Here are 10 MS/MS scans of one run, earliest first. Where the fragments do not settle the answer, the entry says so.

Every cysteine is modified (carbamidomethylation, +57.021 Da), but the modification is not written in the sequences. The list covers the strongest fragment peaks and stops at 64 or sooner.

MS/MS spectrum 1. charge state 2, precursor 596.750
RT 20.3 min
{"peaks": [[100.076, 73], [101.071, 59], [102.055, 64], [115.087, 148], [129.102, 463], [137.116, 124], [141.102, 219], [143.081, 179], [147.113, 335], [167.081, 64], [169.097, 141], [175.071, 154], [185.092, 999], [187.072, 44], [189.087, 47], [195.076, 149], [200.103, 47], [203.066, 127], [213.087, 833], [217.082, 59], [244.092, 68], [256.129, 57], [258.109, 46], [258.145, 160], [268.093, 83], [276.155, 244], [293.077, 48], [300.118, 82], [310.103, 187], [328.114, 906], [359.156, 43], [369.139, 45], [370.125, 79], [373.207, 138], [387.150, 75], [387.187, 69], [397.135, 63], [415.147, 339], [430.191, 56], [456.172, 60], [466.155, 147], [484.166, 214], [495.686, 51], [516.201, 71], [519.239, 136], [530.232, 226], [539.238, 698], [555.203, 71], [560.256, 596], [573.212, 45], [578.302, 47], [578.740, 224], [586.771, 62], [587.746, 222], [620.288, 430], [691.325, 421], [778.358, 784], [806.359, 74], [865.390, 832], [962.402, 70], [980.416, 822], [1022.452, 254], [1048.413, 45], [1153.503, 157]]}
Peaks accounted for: {"147.113": "y1 +K", "276.155": "y2 +E", "519.239": "y4 +NE", "620.288": "y5 +T", "691.325": "y6 +A", "778.358": "y7 +S", "865.390": "y8 +S", "980.416": "y9 +D", "539.238": "y10^2 +P", "213.087": "b2 +DP", "328.114": "b3 +D", "415.147": "b4 +S", "573.212": "b6 +SA", "129.102": "y1-H2O", "258.145": "y2-H2O", "387.187": "y3-H2O", "962.402": "y9-H2O", "530.232": "y10-H2O^2", "195.076": "b2-H2O", "310.103": "b3-H2O", "397.135": "b4-H2O", "484.166": "b5-H2O", "555.203": "b6-H2O", "185.092": "a2", "300.118": "a3", "387.150": "a4", "587.746": "parent-H2O^2", "175.071": "internal SS", "203.066": "internal DS", "244.092": "internal NE", "102.055": "immonium E"}
Assignment: DPDSSATNEEK
Confidence: secure
Calculated monoisotopic mass: 1191.4891 Da
Protein match: Angiogenic factor with G patch and FHA domains 1 (AGGF1, Q8N302)
Protein positions: 280-290
Residues whose order the peaks leave open: N8-E9

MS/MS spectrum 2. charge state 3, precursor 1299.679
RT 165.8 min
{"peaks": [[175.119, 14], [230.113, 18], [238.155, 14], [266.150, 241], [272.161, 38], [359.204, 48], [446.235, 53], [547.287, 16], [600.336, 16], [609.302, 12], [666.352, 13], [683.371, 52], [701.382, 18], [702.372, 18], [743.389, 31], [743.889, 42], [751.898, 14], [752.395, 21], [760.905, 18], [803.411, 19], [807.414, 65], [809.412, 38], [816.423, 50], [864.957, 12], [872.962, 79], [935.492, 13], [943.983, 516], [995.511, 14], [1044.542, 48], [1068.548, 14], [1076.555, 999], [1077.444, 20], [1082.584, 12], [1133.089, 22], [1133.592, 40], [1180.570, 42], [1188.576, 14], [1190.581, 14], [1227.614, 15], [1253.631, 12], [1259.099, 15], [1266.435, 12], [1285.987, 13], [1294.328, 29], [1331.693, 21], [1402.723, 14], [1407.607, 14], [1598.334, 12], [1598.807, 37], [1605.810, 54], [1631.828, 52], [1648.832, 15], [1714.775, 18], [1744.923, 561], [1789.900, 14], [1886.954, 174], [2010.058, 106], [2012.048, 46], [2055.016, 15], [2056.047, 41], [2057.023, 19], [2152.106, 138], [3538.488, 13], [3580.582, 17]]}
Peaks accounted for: {"175.119": "y1 +R", "359.204": "y3 +PS", "446.235": "y4 +S", "609.302": "y5 +Y", "809.412": "y7 +LS", "995.511": "y9 +SV", "1605.810": "y15", "803.411": "y15^2", "1789.900": "y17 +PS", "1886.954": "y18 +P", "943.983": "y18^2", "2055.016": "y20 +PA", "2152.106": "y21 +P", "1076.555": "y21^2", "1133.089": "y22^2 +I", "1598.334": "y31^2", "1648.832": "y32^2 +T", "272.161": "b3 +TAV", "600.336": "b6 +VQT", "701.382": "b7 +T", "1331.693": "b13", "666.352": "b13^2", "1402.723": "b14 +A", "752.395": "b15^2 +T", "1631.828": "b16 +Q", "816.423": "b16^2", "1744.923": "b17 +I", "872.962": "b17^2", "2010.058": "b20 +PPA", "702.372": "y13-H2O^2", "683.371": "b7-H2O", "743.389": "b15-H2O^2", "743.889": "b15-NH3^2", "807.414": "b16-H2O^2", "230.113": "internal QT", "266.150": "internal PPA", "547.287": "internal PPAPPS", "1133.592": "y22^2 iso1"}
Assignment: TAVVQTTPPHDLAATQIPPAPPSPSIQGQSVLSYSPSR with an M+1 precursor
Confidence: probable
Calculated monoisotopic mass: 3895.0116 Da
Protein match: Transmembrane protein 209 (TMEM209, Q96SK2)
Protein positions: 109-146
Residues whose order the peaks leave open: T1-V3, V4-T6, P8-A13, P19-A20, P22-S23, P24-Q29, S30-V31, L32-S33, P36-S37

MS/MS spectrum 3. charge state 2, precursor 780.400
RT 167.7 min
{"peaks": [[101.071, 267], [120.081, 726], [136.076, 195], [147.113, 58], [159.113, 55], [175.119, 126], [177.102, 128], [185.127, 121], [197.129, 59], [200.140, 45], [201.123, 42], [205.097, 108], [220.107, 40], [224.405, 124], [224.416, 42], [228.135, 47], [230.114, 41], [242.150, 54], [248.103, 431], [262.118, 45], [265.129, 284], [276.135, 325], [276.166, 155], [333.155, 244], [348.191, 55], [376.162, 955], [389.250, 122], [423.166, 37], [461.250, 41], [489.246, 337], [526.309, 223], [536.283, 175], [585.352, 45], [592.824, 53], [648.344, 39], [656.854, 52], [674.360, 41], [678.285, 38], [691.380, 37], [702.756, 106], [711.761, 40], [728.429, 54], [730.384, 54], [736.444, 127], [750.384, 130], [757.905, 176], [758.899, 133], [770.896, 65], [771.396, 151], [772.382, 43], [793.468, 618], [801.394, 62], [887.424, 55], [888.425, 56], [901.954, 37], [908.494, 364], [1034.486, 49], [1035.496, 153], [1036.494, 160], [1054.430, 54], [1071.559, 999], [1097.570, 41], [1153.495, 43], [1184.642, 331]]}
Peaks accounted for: {"175.119": "y1 +R", "276.166": "y2 +T", "389.250": "y3 +L", "526.309": "y4 +H", "736.444": "y6 +PI", "793.468": "y7 +G", "908.494": "y8 +D", "1071.559": "y9 +Y", "536.283": "y9^2", "1184.642": "y10 +I", "592.824": "y10^2", "656.854": "y11^2 +Q", "730.384": "y12^2 +F", "248.103": "b2 +(carb)-GF", "376.162": "b3 +Q", "489.246": "b4 +I", "1034.486": "b9", "648.344": "y11-NH3^2", "220.107": "a2", "461.250": "a4", "771.396": "parent-H2O^2", "242.150": "internal QI", "276.135": "internal FQ", "101.071": "immonium Q", "120.081": "immonium F", "136.076": "immonium Y"}
Assignment: (carb)-GFQIYDGPIHLTR
Confidence: secure
Calculated monoisotopic mass: 1558.7892 Da
Protein match: Cell surface hyaluronidase CEMIP2 (CEMIP2, Q9UHN6)
Protein positions: 870-882
Residues whose order the peaks leave open: P8-I9

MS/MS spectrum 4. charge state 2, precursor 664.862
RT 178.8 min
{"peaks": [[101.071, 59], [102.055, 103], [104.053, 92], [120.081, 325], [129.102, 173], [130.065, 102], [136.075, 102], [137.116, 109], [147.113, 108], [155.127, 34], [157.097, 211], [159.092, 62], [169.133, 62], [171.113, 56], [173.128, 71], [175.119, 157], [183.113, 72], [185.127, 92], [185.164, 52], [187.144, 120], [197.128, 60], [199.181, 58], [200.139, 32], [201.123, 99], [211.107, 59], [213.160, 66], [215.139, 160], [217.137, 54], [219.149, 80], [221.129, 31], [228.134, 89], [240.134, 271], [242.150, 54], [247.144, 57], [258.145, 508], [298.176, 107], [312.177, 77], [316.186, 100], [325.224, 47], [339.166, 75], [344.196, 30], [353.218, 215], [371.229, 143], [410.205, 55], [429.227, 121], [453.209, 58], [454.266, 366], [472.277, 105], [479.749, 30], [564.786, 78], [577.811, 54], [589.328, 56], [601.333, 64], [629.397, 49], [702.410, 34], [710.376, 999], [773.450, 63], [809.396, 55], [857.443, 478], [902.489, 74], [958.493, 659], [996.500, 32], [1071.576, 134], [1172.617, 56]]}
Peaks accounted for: {"175.119": "y1 +R", "312.177": "y2 +H", "710.376": "y6", "857.443": "y7 +F", "429.227": "y7^2", "958.493": "y8 +T", "479.749": "y8^2", "1071.576": "y9 +I", "1172.617": "y10 +T", "157.097": "b1 +(carb)-L", "258.145": "b2 +T", "371.229": "b3 +I", "472.277": "b4 +T", "240.134": "b2-H2O", "353.218": "b3-H2O", "454.266": "b4-H2O", "601.333": "b5-H2O", "129.102": "a1", "187.144": "internal TI-CO", "197.128": "internal TI-H2O", "215.139": "internal TI", "298.176": "internal TIT-H2O", "316.186": "internal TIT", "104.053": "immonium M", "120.081": "immonium F"}
Assignment: (carb)-LTITFPAMVHR
Confidence: secure
Calculated monoisotopic mass: 1327.7071 Da
Protein match: DNA-directed RNA polymerase I subunit RPA1 (POLR1A, O95602)
Protein positions: 223-233
Residues whose order the peaks leave open: P6-V9

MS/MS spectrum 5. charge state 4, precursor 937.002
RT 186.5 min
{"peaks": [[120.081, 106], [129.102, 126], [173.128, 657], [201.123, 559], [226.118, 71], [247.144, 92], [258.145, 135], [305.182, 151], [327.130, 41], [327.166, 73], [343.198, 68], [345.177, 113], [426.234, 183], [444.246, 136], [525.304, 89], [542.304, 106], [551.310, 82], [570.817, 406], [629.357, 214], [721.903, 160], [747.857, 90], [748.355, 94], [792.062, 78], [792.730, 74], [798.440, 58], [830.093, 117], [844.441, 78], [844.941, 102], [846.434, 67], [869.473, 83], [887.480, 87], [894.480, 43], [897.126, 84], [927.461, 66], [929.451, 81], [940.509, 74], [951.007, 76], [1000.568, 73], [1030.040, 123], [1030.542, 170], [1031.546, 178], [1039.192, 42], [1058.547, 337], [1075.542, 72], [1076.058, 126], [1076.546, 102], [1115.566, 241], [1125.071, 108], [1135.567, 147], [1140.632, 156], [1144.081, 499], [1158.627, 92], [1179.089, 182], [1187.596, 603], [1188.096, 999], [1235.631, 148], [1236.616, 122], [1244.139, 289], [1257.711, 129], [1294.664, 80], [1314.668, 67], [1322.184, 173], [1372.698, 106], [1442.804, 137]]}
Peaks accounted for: {"305.182": "y3 +ASK", "1031.546": "y10", "1442.804": "y14", "721.903": "y14^2", "844.441": "y16^2 +NM", "951.007": "y18^2 +NV", "1030.040": "y20^2 +GT", "1058.547": "y21^2 +G", "1115.566": "y22^2 +N", "1144.081": "y23^2 +G", "1187.596": "y24^2 +S", "792.062": "y24^3", "1244.139": "y25^2 +L", "1322.184": "y27^2 +GV", "1372.698": "y28^2 +T", "201.123": "b2 +TV", "258.145": "b3 +G", "345.177": "b4 +S", "444.246": "b5 +V", "887.480": "b10", "1000.568": "b11 +L", "1158.627": "b13 +TG", "1257.711": "b14 +V", "129.102": "y1-H2O", "1135.567": "y23-NH3^2", "1179.089": "y24-NH3^2", "1235.631": "y25-NH3^2", "327.166": "b4-H2O", "426.234": "b5-H2O", "525.304": "b6-H2O", "798.440": "b9-H2O", "869.473": "b10-H2O", "1140.632": "b13-H2O", "173.128": "a2", "343.198": "internal VGSV", "844.941": "y16^2 iso1", "1030.542": "y20^2 iso1", "1188.096": "y24^2 iso1"}
Assignment: TVGSVVSSVALTGVLSGNGGTNVNMPVSKPTSWAAIASK with an M+1 precursor
Confidence: probable
Calculated monoisotopic mass: 3742.9564 Da
Protein match: YTH domain-containing family protein 1 (YTHDF1, Q9BYJ9)
Protein positions: 202-240
Residues whose order the peaks leave open: T1-V2, V6-A10, G20-T21, N22-V23, N24-M25, P26-K29, P30-I36, A37-K39

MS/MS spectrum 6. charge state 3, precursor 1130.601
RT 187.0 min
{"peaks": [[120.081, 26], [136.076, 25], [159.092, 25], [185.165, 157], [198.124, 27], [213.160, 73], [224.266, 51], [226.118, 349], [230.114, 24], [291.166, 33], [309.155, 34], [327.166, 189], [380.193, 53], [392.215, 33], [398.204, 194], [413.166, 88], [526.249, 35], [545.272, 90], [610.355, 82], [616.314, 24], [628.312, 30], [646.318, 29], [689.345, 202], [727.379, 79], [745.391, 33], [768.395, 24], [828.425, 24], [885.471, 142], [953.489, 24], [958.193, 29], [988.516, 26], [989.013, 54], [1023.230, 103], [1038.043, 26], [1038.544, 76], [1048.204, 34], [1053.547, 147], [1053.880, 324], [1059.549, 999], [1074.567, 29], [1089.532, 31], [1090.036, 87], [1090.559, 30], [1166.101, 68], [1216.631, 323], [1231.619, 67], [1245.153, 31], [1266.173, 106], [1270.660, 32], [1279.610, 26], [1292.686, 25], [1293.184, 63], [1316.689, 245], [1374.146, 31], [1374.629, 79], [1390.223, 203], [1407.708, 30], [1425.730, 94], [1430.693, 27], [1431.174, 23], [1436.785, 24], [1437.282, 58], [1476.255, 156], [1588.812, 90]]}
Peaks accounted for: {"291.166": "y3 +GSK", "392.215": "y4 +T", "689.345": "y7 +PAE", "885.471": "y9 +PV", "1270.660": "y13", "1407.708": "y14 +H", "768.395": "y15^2 +Q", "988.516": "y20^2", "1038.043": "y21^2 +V", "1166.101": "y24^2 +ANA", "1216.631": "y25^2 +T", "1266.173": "y26^2 +V", "1316.689": "y27^2 +T", "1390.223": "y28^2 +F", "1425.730": "y29^2 +A", "1476.255": "y30^2 +T", "1588.812": "y32^2 +PQ", "1059.549": "y32^3", "213.160": "b2 +LV", "610.355": "b6", "1292.686": "b26-NH3^2", "185.165": "a2", "309.155": "internal PQT-H2O", "327.166": "internal PQT", "398.204": "internal PQTA", "545.272": "internal PQTAF", "646.318": "internal PQTAFT", "120.081": "immonium F", "989.013": "y20^2 iso1", "1038.544": "y21^2 iso1", "1293.184": "b26-NH3^2 iso1"}
Assignment: LVPQTAFTVTANAVANAAIQHNASLPVPAETGSK with an M+1 precursor
Confidence: probable
Calculated monoisotopic mass: 3387.7787 Da
Protein match: BRCA2-interacting transcriptional repressor EMSY (EMSY, Q7Z589)
Protein positions: 106-139
Residues whose order the peaks leave open: L1-V2, P3-Q4, A11-A13, A15-I19, N22-L25, P26-V27, P28-E30, G32-K34

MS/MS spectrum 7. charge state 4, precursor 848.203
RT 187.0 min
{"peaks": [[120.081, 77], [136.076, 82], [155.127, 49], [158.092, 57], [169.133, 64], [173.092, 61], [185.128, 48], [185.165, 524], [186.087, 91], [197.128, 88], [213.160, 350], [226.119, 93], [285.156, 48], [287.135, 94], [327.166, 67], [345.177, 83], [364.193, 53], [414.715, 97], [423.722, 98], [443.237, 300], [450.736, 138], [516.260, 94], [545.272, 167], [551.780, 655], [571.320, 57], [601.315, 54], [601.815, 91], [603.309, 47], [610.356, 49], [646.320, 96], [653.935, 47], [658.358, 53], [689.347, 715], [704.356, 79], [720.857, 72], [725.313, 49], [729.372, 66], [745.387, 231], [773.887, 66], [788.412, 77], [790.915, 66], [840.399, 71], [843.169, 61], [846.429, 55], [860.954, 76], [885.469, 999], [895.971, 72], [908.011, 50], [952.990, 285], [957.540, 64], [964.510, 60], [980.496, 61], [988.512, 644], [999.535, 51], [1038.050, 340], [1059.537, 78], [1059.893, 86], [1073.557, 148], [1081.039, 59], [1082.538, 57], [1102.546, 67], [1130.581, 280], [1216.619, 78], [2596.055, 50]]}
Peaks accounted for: {"689.347": "y7", "345.177": "y7^2", "788.412": "y8 +V", "885.469": "y9 +P", "443.237": "y9^2", "704.356": "y14^2", "895.971": "y18^2", "952.990": "y19^2 +N", "988.512": "y20^2 +A", "1038.050": "y21^2 +V", "1073.557": "y22^2 +A", "1130.581": "y23^2 +N", "1216.619": "y25^2 +TA", "1059.537": "y32^3", "213.160": "b2 +LV", "610.356": "b6", "957.540": "b9 +FTV", "185.165": "a2", "158.092": "internal AN-CO", "169.133": "internal VP-CO", "173.092": "internal TA", "185.128": "internal AI", "186.087": "internal AN", "197.128": "internal VP", "226.119": "internal PQ", "285.156": "internal NAV", "287.135": "internal TAN", "327.166": "internal PQT", "545.272": "internal PQTAF", "646.320": "internal PQTAFT", "120.081": "immonium F"}
Assignment: LVPQTAFTVTANAVANAAIQHNASLPVPAETGSK with an M+1 precursor
Confidence: probable
Calculated monoisotopic mass: 3387.7787 Da
Protein match: BRCA2-interacting transcriptional repressor EMSY (EMSY, Q7Z589)
Protein positions: 106-139
Residues whose order the peaks leave open: L1-V2, P3-A6, F7-V9, T10-A11, A17-Q20, H21-L25, P28-K34

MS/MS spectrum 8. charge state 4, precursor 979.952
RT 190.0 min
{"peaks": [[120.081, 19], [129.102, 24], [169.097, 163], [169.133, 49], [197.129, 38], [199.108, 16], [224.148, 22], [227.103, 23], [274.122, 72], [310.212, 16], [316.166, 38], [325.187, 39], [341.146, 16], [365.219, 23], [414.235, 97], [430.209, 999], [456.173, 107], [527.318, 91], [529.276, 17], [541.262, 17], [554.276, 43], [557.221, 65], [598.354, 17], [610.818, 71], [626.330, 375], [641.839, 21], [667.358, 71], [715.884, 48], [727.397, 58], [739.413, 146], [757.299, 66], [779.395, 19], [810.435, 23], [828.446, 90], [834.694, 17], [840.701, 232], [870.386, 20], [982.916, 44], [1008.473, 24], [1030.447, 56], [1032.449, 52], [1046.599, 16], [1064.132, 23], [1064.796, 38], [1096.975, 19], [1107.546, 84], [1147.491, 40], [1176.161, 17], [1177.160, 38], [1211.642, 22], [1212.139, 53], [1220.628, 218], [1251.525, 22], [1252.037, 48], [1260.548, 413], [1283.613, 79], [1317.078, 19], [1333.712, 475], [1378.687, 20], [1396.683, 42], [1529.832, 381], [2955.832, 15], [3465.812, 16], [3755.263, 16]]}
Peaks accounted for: {"779.395": "y6", "982.916": "y16^2", "1032.449": "y17^2 +V", "1096.975": "y18^2 +E", "1147.491": "y19^2 +T", "1260.548": "y21^2 +PE", "840.701": "y21^3", "1317.078": "y22^2 +I", "414.235": "b4", "527.318": "b5 +I", "598.354": "b6 +A", "727.397": "b7 +E", "828.446": "b8 +T", "1283.613": "b12", "1396.683": "b13 +I", "129.102": "y1-H2O", "1251.525": "y21-H2O^2", "1252.037": "y21-NH3^2", "197.129": "b2-H2O", "325.187": "b3-H2O", "810.435": "b8-H2O", "1378.687": "b13-H2O", "341.146": "internal PEN", "456.173": "internal PEND", "120.081": "immonium F"}
Assignment: LTQAIAETPENDIPETEVEDDEGWMSHVLQFEDK with an M+1 precursor
Confidence: probable
Calculated monoisotopic mass: 3914.7680 Da
Protein match: Spliceosome-associated protein CWC27 homolog (CWC27, Q6UX04)
Protein positions: 396-429
Residues whose order the peaks leave open: L1-A4, P9-D12, P14-E15, E19-V28, L29-K34

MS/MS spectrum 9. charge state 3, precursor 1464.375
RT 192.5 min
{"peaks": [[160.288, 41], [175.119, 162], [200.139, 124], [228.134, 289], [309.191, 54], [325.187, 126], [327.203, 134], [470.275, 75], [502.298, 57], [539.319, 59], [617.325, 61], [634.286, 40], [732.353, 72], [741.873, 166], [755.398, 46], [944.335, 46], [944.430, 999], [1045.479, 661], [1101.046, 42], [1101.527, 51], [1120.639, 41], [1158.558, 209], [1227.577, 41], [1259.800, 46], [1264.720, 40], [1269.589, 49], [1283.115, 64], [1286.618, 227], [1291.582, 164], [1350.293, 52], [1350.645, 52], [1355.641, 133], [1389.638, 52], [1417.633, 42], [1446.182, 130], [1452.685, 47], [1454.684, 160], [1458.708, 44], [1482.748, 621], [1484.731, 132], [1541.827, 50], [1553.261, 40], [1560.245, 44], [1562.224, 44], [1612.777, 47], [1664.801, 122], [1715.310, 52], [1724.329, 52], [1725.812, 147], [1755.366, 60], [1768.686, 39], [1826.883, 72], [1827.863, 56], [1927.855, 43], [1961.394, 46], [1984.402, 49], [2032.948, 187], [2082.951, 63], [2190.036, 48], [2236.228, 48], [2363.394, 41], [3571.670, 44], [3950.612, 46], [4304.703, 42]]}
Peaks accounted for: {"175.119": "y1 +R", "502.298": "y4 +DIV", "617.325": "y5 +D", "732.353": "y6 +D", "944.430": "y8 +PD", "1045.479": "y9 +T", "1158.558": "y10 +L", "1286.618": "y11 +Q", "1482.748": "y13 +PV", "741.873": "y13^2", "1725.812": "y15 +NE", "1826.883": "y16 +T", "2190.036": "y19 +SQ(deam)F", "1984.402": "y35^2", "2032.948": "y36^2 +P", "1355.641": "y36^3", "228.134": "b2 +QV", "327.203": "b3 +V", "1120.639": "b10", "1264.720": "b12 +SG", "1283.115": "b23^2", "1553.261": "b28^2", "1724.329": "b31^2 +QLT", "1269.589": "y11-NH3", "1417.633": "y25-NH3^2", "309.191": "b3-H2O", "1446.182": "b26-H2O^2", "1664.801": "b30-H2O^2", "1715.310": "b31-H2O^2", "200.139": "a2", "1458.708": "parent-NH3^3", "325.187": "internal PNI", "470.275": "internal PPFK", "539.319": "internal PVQLT"}
Assignment: QVVPPFKPNISGEFGLDNFDSQ(deam)FTNEPVQLTPDDDDIVR
Confidence: uncertain
Alternatives: QVVPPFKPNISGEFGLDN(deam)FDSQFTNEPVQLTPDDDDIVR, outside chance
Too few site-determining ions to place the modification firmly.

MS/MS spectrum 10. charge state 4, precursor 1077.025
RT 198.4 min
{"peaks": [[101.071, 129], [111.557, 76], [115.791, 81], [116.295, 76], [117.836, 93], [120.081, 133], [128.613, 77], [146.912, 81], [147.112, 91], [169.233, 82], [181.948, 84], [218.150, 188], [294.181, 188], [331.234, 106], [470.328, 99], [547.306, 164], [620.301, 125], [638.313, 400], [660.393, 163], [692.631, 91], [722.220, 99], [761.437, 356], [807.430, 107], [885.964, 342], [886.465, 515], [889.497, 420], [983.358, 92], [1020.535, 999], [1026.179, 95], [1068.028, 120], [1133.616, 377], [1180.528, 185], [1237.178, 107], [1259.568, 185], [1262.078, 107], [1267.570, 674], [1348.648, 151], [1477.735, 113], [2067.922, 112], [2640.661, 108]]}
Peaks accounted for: {"147.112": "y1 +K", "218.150": "y2 +A", "331.234": "y3 +L", "547.306": "y5 +SE", "660.393": "y6 +L", "761.437": "y7 +T", "889.497": "y8 +Q", "1020.535": "y9 +M", "1133.616": "y10 +I", "885.964": "y16^2", "620.301": "b6", "1267.570": "b24^2", "294.181": "internal PPV", "638.313": "internal PPVSEQ", "101.071": "immonium Q", "120.081": "immonium F", "886.465": "y16^2 iso1"}
Assignment: SAFSNLSTSQMLSPAQDSHTNTDLPPVSEQIMQTLSELAK with an M+1 precursor
Confidence: probable
Calculated monoisotopic mass: 4303.0624 Da
Protein match: Exocyst complex component 4 (EXOC4, Q96A65)
Protein positions: 726-765
Residues whose order the peaks leave open: S1-L6, S7-L24, P25-Q30, S36-E37

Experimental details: Sample organism: Homo sapiens. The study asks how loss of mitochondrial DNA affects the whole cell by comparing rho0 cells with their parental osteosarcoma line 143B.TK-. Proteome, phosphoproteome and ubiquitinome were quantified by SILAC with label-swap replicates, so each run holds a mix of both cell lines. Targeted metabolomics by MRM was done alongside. Recorded for this sample: material: cells; strain: 143B.TK- and its rho0 derivative (mixed); method: SILAC labelling, Q Exactive; silac mix: rho0 cells versus parental 143B.TK- cells. Proteolysis: trypsin. Fragmentation technique: HCD.